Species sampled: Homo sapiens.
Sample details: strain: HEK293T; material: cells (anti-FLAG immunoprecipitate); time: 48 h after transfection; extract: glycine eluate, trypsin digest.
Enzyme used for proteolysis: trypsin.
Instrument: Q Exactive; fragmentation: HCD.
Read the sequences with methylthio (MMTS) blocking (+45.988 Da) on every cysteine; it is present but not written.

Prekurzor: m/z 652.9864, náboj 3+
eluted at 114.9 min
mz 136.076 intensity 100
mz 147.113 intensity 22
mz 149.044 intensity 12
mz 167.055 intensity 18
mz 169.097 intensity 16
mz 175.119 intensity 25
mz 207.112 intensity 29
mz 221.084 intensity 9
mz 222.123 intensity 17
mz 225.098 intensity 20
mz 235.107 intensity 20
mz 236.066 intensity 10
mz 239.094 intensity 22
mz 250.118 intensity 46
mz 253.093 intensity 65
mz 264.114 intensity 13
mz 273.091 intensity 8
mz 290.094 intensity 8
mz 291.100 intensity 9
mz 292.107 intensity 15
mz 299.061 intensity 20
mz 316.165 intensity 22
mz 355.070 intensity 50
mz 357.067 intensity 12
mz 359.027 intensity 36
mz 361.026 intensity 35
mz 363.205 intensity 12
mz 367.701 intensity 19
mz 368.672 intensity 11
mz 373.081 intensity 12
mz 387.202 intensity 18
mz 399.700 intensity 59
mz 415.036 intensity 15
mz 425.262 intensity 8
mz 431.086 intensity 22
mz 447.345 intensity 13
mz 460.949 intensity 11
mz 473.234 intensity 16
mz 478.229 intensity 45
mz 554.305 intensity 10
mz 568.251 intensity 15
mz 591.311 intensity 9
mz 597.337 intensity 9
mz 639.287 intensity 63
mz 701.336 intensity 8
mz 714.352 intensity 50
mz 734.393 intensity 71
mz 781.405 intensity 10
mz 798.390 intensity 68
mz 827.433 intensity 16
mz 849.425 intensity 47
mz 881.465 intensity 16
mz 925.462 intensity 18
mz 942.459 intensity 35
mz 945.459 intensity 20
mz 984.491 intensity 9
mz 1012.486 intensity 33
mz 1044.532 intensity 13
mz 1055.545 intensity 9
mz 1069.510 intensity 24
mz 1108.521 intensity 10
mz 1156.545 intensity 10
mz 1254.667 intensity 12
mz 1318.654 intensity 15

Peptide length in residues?
The peptide has 16 residues.

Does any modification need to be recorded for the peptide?
Yes, it has oxidation on M12.

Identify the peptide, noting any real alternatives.
1. DHPAFAPLYFPM[Oxidation]ELHR (0.99)

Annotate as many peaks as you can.
imm(Y) 136.076; y1 175.119; a2 225.098; b2 253.093; internal PAF 316.165; y6-CH4SO++ 367.701; b7++ 368.672; internal PAFA 387.202; y6++ 399.700; y3 425.262; y7++ 473.234; y4 554.305; b5 568.251; internal PAFAPL 597.337; b6 639.287; y5 701.336; y6-CH4SO 734.393; y6 798.390; b8 849.425; y7-CH4SO 881.465; y7 945.459; a9 984.491; b9 1012.486; y8 1108.521; y10-CH4SO 1254.667; y10 1318.654

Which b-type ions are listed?
b2, b5, b6, b7, b8 and b9.